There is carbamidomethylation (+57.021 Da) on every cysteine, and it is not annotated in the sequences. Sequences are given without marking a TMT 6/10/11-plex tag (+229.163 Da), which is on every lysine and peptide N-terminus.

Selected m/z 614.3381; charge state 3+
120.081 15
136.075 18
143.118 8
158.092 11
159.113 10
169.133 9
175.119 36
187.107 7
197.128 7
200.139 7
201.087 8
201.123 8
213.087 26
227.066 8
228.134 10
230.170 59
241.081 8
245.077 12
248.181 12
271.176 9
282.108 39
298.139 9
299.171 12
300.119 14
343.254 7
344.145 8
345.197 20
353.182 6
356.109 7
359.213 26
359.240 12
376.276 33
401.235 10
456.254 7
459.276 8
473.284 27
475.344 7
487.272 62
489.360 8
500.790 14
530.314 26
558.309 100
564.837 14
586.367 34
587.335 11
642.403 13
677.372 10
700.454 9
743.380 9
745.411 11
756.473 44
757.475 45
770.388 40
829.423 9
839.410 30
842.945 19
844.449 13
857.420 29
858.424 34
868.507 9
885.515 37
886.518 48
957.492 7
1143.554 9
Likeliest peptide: EQAPDSVEGLLNALR (99%)
Mods: only the fixed ones
Elemental formula: C76[13C]4H134N21[15N]O27
Precursor mass error: +1.7 ppm
Source protein: CYFIP related Rac1 interactor A (Cyria, A6HAQ2)
Residues whose order the peaks leave open: P4-D5, G9-L10, A13-L14
Fragment annotation: b3+ (558.309), b2+ (487.272), tag ion (230.170), y7+ (756.473), b5+ (770.388), internal PDS-H2O (282.108), y8+ (885.515), y1+ (175.119), y5+ (586.367), b6-H2O+ (839.410), b6+ (857.420), y4+ (473.284), a3+ (530.314), b1+ (359.213), internal PD (213.087), internal PDS (300.119), y3+ (359.240), internal LNA (299.171), y1-NH3+ (158.092), internal LN (228.134), internal SV-CO (159.113), a6+ (829.423), y2-NH3+ (271.176), a2+ (459.276), internal LN-CO (200.139), internal SV (187.107), y4-NH3+ (456.254)

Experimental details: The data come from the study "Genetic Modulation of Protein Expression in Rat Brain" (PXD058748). Sampled organism(s): Rattus norvegicus. Conditions of this sample: material: whole brain. The digestion used trypsin. Acquisition details: instrument Orbitrap Fusion, fragmentation HCD.